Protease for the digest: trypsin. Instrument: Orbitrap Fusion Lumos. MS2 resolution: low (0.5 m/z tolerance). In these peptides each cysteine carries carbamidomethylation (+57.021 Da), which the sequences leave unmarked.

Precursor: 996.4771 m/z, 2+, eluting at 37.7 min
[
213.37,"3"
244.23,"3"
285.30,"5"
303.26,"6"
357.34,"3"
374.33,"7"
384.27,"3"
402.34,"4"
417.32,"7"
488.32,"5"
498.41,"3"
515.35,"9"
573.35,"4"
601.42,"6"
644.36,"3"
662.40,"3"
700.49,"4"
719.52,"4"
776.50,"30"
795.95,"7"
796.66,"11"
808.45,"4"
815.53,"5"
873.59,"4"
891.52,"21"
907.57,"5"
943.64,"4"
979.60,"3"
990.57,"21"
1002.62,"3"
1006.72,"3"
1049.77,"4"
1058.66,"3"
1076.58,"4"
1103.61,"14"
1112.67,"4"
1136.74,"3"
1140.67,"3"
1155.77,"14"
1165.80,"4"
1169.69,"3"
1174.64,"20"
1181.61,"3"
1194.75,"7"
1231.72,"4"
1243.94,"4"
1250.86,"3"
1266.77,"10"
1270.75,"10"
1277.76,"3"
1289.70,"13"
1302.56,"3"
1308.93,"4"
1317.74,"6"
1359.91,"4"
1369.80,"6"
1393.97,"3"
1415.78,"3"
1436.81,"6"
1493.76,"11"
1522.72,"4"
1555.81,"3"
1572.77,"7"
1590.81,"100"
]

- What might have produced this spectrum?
  1. ASSGVPGFDALVDGGFPENR (prob. 0.99)

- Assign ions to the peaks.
  515.35 = y4, 662.40 = y5 +F, 719.52 = y6 +G, 776.50 = y7 +G, 891.52 = y8 +D, 990.57 = y9 +V, 1103.61 = y10 +L, 1174.64 = y11 +A, 1289.70 = y12 +D, 1436.81 = y13 +F, 1493.76 = y14 +G, 1590.81 = y15 +P, 795.95 = y15^2, 303.26 = b4, 402.34 = b5 +V, 1002.62 = b11, 498.41 = y4-NH3, 644.36 = y5-H2O, 1572.77 = y15-H2O, 285.30 = b4-H2O, 384.27 = b5-H2O, 374.33 = a5

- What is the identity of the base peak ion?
  Peak at m/z 1590.81, assigned y15: the last 15 residues (PGFDALVDGGFPENR), charge 1+.

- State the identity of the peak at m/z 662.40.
  m/z 662.40, ion y5, the last 5 residues (FPENR), charge 1+.

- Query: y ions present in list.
  y4, y5, y6, y7, y8, y9, y10, y11, y12, y13, y14 and y15.